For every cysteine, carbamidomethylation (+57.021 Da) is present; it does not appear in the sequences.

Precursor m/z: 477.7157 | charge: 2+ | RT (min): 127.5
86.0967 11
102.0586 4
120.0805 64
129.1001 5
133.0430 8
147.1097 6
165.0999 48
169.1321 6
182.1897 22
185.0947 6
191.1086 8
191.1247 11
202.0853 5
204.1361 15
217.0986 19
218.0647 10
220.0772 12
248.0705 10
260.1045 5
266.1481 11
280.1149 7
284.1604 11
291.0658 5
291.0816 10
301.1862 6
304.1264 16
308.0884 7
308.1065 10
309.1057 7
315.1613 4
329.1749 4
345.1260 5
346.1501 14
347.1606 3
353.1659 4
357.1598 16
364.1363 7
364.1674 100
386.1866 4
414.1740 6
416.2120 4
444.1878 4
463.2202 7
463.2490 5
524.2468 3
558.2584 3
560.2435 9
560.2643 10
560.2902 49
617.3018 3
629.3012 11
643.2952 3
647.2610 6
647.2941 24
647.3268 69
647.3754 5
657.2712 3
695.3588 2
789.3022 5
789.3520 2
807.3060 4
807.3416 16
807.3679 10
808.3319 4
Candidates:
- FCSPVCGK [0.99]
Chemical formula: C40H63N11O12S2
Mass error: +7.3 ppm
Backbone bonds with an ion: 7 of 7
Precursor neutral mass: 953.417 Da
Ions assigned: {"364.1674": "y3+", "647.3268": "y6+", "120.0805": "immonium F", "560.2902": "y5+", "807.3416": "y7+", "357.1598": "internal PVC", "204.1361": "y2+", "220.0772": "internal CS-CO", "266.1481": "internal SPV-H2O", "284.1604": "internal SPV", "629.3012": "y6-H2O+", "308.1065": "b2+", "218.0647": "internal CG", "248.0705": "internal CS", "133.0430": "immonium C(cam)", "463.2202": "y4+", "280.1149": "a2+", "147.1097": "y1+", "185.0947": "internal SP", "260.1045": "internal VC", "129.1001": "y1-H2O+", "345.1260": "internal CSP", "315.1613": "y6-H2O++", "808.3319": "b7+", "444.1878": "internal CSPV", "789.3520": "y7-H2O+"}

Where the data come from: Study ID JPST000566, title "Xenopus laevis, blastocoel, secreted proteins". Source organism: Xenopus laevis. For digestion, trypsin was used.